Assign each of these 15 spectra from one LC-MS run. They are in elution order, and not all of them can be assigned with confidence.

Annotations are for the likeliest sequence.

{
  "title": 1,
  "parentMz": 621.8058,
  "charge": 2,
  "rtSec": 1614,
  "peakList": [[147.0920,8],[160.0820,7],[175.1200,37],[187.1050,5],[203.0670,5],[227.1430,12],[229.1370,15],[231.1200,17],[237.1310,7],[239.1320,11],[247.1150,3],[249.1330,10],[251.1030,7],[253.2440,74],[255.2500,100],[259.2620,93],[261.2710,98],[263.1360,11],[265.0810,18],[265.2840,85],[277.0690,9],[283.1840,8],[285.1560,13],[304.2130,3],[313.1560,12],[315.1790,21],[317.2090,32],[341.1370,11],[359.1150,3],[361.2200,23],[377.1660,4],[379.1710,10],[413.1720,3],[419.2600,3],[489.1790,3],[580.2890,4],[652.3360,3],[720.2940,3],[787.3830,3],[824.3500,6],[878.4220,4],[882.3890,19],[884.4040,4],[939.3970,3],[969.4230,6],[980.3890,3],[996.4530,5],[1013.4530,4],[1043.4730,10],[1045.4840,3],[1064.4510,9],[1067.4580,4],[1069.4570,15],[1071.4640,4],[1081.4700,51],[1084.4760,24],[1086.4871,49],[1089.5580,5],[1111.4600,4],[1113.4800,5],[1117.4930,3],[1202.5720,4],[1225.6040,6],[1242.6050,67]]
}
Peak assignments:
1242.6050 → p
175.1200 → y1
361.2200 → y3
882.3890 → b5
969.4230 → b6
824.3500 → y7
652.3360 → a3
419.2600 → b1
Assignment: [TMTpro]-NC[Carbamidomethyl]TSDSVR - 90%
Monoisotopic mass: 1241.5995 Da | Order not fixed by the main ion series: C2-D5

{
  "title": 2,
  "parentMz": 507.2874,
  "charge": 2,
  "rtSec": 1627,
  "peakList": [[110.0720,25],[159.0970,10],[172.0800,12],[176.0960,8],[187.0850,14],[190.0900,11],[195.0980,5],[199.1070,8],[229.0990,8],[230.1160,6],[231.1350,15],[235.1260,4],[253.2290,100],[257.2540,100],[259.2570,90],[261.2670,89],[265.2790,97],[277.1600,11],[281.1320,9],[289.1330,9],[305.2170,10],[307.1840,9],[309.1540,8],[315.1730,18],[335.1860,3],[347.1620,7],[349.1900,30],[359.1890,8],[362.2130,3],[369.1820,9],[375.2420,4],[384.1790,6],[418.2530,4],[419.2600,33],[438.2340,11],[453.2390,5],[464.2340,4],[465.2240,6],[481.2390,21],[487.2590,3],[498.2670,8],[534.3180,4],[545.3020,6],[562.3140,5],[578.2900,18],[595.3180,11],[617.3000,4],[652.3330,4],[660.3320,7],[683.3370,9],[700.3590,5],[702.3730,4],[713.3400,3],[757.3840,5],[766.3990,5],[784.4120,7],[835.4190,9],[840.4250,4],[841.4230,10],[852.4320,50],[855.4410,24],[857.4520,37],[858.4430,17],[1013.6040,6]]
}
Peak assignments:
419.2600 → b2
481.2390 → y4-NH3
578.2900 → y5-NH3
595.3180 → y5
305.2170 → cleaved tag
498.2670 → y4
652.3330 → y6
Assignment: [TMTpro]-GGPPPER - 90%
Monoisotopic mass: 1012.5626 Da | Order not fixed by the main ion series: P4-R7

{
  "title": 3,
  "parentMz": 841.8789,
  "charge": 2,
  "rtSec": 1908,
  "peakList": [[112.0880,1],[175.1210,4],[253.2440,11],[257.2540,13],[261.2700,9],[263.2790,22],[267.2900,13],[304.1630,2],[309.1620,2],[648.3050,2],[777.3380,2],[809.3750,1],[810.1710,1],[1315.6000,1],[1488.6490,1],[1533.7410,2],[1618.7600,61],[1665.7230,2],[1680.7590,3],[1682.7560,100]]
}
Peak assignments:
1682.7560 → p
175.1210 → y1
777.3380 → y7
304.1630 → y2
648.3050 → y6
1315.6000 → b11-CH4SO
112.0880 → immonium R-NH3
Assignment: [TMTpro]-GQGPM[Oxidation]DEGTADER - 90%
Monoisotopic mass: 1681.7538 Da | Order not fixed by the main ion series: G1-D6, G8-D11

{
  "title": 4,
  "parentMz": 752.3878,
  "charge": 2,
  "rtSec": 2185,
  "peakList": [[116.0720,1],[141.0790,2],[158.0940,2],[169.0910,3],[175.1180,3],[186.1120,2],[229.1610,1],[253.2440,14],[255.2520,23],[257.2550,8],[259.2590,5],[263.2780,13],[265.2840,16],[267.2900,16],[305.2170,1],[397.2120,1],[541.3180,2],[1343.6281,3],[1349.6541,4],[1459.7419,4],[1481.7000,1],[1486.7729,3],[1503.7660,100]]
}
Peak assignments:
1503.7660 → p
175.1180 → y1
541.3180 → y5
158.0940 → y1-NH3
305.2170 → cleaved tag
Assignment: [TMTpro]-EEGQNTPTPAR - 60%

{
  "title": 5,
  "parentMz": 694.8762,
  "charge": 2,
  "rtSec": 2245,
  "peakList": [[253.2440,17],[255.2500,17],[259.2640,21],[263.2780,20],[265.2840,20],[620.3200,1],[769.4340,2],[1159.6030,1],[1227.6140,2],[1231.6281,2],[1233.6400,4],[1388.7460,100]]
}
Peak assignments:
1388.7460 → p
769.4340 → y5
620.3200 → b3
Assignment: [TMTpro]-AEDGSSSK[TMTpro] - 60%

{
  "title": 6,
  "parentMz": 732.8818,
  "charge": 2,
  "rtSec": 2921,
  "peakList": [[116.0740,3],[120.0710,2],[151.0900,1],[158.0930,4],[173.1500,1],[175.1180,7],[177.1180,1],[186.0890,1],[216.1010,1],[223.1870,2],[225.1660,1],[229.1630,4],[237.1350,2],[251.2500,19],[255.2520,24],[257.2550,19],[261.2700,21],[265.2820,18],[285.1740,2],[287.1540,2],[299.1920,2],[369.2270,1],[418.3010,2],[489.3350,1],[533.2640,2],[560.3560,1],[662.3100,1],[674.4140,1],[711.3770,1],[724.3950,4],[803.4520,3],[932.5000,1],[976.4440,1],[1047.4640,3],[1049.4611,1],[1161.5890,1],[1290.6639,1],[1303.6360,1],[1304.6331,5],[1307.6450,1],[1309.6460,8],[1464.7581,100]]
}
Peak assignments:
1464.7581 → p
175.1180 → y1
158.0930 → y1-NH3
1047.4640 → y9
803.4520 → b5
533.2640 → y4
418.3010 → b1
976.4440 → y8
1290.6639 → b9
1161.5890 → b8
489.3350 → b2
674.4140 → b4
662.3100 → y5
932.5000 → b6
Assignment: [TMTpro]-IAANEETQER - 90%
Monoisotopic mass: 1463.7541 Da | Protein match: Nuclear autoantigenic sperm protein (Nasp, A0A8C2QDE0) | Order not fixed by the main ion series: A3-N4, T7-Q8

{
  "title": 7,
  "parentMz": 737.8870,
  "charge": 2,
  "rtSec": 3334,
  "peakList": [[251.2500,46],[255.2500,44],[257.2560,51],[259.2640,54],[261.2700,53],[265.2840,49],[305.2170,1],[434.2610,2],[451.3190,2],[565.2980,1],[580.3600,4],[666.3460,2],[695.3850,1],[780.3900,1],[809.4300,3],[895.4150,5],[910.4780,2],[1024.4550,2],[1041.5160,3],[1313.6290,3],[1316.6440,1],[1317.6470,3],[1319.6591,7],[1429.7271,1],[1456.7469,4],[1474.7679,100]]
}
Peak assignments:
1474.7679 → p
895.4150 → b5
580.3600 → y2
1041.5160 → y6
809.4300 → y4
434.2610 → b1
910.4780 → y5
666.3460 → b3
451.3190 → y1
1024.4550 → b6
780.3900 → b4
695.3850 → y3
565.2980 → b2
Assignment: [TMTpro]-EMTNDEK[TMTpro] - 90%
Monoisotopic mass: 1473.7630 Da | Order not fixed by the main ion series: none

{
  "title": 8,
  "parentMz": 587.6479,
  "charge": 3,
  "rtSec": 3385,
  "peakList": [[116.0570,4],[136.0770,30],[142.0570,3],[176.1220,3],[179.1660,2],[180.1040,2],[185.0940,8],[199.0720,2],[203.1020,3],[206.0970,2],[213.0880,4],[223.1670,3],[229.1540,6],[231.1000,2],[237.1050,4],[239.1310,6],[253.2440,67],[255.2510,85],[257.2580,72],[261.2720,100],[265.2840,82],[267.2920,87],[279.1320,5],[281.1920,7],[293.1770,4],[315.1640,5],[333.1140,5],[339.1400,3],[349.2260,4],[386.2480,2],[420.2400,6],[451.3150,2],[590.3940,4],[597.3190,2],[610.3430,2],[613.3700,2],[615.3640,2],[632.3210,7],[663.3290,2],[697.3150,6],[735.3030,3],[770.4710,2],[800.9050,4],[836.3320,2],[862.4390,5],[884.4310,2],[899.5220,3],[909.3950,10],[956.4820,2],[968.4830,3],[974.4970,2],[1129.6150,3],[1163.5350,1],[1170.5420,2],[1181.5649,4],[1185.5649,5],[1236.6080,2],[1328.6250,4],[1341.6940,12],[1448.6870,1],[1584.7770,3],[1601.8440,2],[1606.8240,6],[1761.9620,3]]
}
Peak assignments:
136.0770 → immonium Y
1341.6940 → y8
632.3210 → b3
420.2400 → b1
590.3940 → y2-NH3
899.5220 → y4
1129.6150 → y6
451.3150 → y1
770.4710 → y3
Assignment: [TMTpro]-DPDTEEYRK[TMTpro] - 90%
Monoisotopic mass: 1759.9238 Da | Order not fixed by the main ion series: P2-D3, T4-E5, Y7-R8

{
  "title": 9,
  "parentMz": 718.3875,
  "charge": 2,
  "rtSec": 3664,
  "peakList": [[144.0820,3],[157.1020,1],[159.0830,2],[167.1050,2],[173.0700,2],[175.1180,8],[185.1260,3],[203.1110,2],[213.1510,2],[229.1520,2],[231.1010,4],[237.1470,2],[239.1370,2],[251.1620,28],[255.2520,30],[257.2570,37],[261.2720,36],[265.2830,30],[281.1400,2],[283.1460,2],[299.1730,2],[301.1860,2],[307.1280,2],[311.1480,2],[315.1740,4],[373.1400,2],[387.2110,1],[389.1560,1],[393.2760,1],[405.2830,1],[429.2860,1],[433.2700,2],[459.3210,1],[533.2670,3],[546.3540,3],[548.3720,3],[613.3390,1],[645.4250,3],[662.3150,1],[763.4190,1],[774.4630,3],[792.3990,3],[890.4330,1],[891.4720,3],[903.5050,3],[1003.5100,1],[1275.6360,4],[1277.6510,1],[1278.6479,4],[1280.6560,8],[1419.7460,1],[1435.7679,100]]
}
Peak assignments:
1435.7679 → p
175.1180 → y1
645.4250 → b3
546.3540 → b2
774.4630 → b4
903.5050 → b5
533.2670 → y4
433.2700 → b1
662.3150 → y5
405.2830 → a1
890.4330 → y7
1003.5100 → y8
Assignment: [TMTpro]-QLVEETQER - 90%
Monoisotopic mass: 1434.7639 Da | Order not fixed by the main ion series: T6-E8

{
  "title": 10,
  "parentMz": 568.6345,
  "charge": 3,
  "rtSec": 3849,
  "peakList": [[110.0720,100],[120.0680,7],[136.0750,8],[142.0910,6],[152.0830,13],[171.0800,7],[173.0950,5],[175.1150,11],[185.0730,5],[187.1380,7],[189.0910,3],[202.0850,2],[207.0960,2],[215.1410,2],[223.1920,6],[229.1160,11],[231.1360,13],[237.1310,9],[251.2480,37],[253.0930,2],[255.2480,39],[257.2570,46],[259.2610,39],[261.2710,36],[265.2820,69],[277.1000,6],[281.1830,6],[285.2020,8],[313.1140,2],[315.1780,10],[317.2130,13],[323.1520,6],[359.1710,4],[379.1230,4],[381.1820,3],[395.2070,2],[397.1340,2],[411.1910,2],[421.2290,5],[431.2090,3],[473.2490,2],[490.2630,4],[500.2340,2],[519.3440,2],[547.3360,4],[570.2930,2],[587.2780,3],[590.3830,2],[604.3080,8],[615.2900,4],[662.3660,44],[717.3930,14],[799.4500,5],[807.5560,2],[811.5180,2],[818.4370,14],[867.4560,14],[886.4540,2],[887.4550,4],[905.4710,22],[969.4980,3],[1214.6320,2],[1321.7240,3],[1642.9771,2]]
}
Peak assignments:
110.0720 → immonium H
662.3660 → b3
905.4710 → y8
717.3930 → y6
818.4370 → y7
604.3080 → y5
547.3360 → b2
887.4550 → y8-H2O
490.2630 → y4
587.2780 → y5-NH3
969.4980 → b6-H2O
886.4540 → b5
519.3440 → a2
1214.6320 → b8
Assignment: [TMTpro]-ELDHSTLNESVR - 99%
Monoisotopic mass: 1702.8811 Da | Order not fixed by the main ion series: E1-L2, E9-R12

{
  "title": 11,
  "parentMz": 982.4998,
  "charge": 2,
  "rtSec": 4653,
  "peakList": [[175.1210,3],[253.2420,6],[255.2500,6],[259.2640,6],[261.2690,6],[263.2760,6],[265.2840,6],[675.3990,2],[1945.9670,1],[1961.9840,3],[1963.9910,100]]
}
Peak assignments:
1963.9910 → p
175.1210 → y1
675.3990 → b4
Assignment: [TMTpro]-LGAEPTSETQDDLQR - 60%

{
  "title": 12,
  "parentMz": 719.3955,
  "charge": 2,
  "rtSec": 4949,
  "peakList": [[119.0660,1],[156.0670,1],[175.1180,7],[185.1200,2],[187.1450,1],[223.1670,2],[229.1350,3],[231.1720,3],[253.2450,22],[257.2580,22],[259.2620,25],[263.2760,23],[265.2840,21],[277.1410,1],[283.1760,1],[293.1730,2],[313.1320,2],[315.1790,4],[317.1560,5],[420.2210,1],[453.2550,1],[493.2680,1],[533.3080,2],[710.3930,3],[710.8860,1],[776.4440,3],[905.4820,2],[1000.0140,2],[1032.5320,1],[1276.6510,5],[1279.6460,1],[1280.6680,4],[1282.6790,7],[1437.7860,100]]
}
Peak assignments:
1437.7860 → p
175.1180 → y1
315.1790 → y3-H2O
710.3930 → p-H2O 2+
776.4440 → b4
905.4820 → b5
533.3080 → y5
420.2210 → y4
1032.5320 → y9
710.8860 → p-NH3 2+
Assignment: [TMTpro]-TLQEELSSAR - 85%
Monoisotopic mass: 1436.7796 Da | Order not fixed by the main ion series: L2-E4, S7-A9

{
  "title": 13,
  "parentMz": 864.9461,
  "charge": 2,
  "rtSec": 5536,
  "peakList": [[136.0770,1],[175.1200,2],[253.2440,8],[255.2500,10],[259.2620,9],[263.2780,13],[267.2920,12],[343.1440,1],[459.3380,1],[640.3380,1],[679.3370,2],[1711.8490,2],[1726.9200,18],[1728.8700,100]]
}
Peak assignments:
1728.8700 → p
175.1200 → y1
679.3370 → y5
Assignment: [TMTpro]-SGNTSALDVEFER - 60%

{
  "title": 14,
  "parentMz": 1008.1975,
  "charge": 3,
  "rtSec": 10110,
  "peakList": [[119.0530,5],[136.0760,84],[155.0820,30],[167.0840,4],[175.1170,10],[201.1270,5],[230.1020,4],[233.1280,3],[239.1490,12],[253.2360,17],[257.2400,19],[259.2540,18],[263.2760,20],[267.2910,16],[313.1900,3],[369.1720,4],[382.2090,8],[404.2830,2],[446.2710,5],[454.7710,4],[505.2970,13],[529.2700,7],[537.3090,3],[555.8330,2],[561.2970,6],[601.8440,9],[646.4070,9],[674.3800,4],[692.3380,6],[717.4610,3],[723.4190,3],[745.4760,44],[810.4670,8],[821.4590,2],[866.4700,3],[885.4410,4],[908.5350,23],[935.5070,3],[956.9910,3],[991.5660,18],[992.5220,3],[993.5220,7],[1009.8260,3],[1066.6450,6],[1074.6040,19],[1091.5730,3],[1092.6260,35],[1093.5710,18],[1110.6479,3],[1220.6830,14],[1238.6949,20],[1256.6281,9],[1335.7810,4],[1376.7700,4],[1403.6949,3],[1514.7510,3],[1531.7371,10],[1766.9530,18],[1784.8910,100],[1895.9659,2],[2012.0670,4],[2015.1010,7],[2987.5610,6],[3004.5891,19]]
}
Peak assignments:
1784.8910 → y16
136.0760 → immonium Y
745.4760 → b4
1092.6260 → b7-H2O
155.0820 → internal PG
908.5350 → b5
1238.6949 → b8
1093.5710 → y10
1766.9530 → b13
991.5660 → b6-H2O
1220.6830 → b8-H2O
1531.7371 → y13
175.1170 → y1
1256.6281 → y11
646.4070 → b3
382.2090 → internal QPGV
561.2970 → y5
692.3380 → internal PGVQFY
446.2710 → y4
674.3800 → y6
956.9910 → y17 2+
1514.7510 → y13-NH3
1110.6479 → b7
1403.6949 → y12
992.5220 → y9
935.5070 → y8
404.2830 → b1
821.4590 → y7
1895.9659 → y17-NH3
Assignment: [TMTpro]-VLEVYTTQPGVQFYTGNFLDGTLR - 99%
Monoisotopic mass: 3021.5772 Da | Protein match: Aldose 1-epimerase (Galm, G3HSZ6) | Order not fixed by the main ion series: L2-E3, P9-V11, G21-L23

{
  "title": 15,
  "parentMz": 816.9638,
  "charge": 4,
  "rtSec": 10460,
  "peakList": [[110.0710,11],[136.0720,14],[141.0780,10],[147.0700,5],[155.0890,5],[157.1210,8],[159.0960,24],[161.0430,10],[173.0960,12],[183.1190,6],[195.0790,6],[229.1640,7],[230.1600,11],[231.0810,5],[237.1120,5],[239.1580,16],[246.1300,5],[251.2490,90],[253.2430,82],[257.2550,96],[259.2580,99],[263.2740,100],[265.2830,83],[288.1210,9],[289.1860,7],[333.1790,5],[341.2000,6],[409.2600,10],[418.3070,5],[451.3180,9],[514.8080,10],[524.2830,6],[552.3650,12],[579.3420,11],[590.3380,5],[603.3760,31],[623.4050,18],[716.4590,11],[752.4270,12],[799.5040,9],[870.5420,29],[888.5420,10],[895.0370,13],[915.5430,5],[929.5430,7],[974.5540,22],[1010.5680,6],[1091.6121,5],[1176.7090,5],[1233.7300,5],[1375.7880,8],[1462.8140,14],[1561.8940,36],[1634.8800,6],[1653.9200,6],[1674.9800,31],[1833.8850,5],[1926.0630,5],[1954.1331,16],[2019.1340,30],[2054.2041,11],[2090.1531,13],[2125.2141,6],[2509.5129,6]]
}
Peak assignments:
1561.8940 → y11
1674.9800 → y12
603.3760 → b3
2019.1340 → y15
870.5420 → b6-H2O
974.5540 → y14 2+
1462.8140 → y10
2090.1531 → y16
716.4590 → b4
888.5420 → b6
288.1210 → internal ASE
799.5040 → b5-H2O
1375.7880 → y9
Assignment: [TMTpro]-INALTAASEAAC[Carbamidomethyl]LIVSVDETIK[TMTpro]NPR - 90%
Monoisotopic mass: 3263.8045 Da | Order not fixed by the main ion series: I1-A3, T5-A6, A7-E9, C12-L13, V17-R25

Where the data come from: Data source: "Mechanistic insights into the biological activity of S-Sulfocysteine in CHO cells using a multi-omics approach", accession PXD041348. The origin of the sample is Cricetulus griseus. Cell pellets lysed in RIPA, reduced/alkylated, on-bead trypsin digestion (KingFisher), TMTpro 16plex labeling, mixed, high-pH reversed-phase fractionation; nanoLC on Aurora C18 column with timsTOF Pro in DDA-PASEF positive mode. The sample: run type: fraction series; strain: CHO-K1 GS; material: cells; extract: tryptic peptides, high pH reversed-phase fraction; fraction: fraction 1. Proteolysis was carried out with trypsin. MS instrument: timsTOF Pro.